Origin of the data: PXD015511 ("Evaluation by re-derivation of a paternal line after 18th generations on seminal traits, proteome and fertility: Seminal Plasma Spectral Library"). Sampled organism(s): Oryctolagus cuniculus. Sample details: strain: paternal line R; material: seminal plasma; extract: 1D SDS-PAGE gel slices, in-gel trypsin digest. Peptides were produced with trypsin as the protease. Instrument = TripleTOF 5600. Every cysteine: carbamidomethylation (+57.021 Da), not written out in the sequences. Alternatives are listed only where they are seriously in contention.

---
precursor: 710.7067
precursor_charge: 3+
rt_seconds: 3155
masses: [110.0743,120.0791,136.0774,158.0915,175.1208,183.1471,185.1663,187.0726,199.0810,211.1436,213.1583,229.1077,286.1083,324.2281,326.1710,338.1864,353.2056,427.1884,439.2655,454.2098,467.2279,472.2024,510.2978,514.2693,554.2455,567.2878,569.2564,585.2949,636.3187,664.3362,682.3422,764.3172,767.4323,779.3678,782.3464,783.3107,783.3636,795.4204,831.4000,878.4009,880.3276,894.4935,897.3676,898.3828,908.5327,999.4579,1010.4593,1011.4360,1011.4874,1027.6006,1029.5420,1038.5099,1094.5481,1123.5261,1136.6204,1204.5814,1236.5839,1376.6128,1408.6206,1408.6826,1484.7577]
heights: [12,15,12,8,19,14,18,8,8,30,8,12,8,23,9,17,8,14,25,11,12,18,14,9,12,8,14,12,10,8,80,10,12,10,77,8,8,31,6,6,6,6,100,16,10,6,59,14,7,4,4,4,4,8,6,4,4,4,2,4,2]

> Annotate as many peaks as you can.
y8	897.3676
y7	782.3464
y9	1010.4593
PLL internal	324.2281
y1	175.1208
a2	185.1663
y2	338.1864
PLLDA internal	510.2978
imm. Y	136.0774
y3	467.2279
y7-H2O	764.3172
y10	1123.5261
y1-NH3	158.0915
b2	213.1583
y8-NH3	880.3276
b9	894.4935
y13	1408.6826

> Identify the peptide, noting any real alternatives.
LVPLLDAGDIIIDGGNSEYR - near certain, 99%

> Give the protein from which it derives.
6-phosphogluconate dehydrogenase, decarboxylating (PGD, G1T7Z0), residues 88 to 107.

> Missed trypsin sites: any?
None were missed.

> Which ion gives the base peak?
For m/z 897.3676, the assignment is y8: the last 8 residues (DGGNSEYR), charge 1+.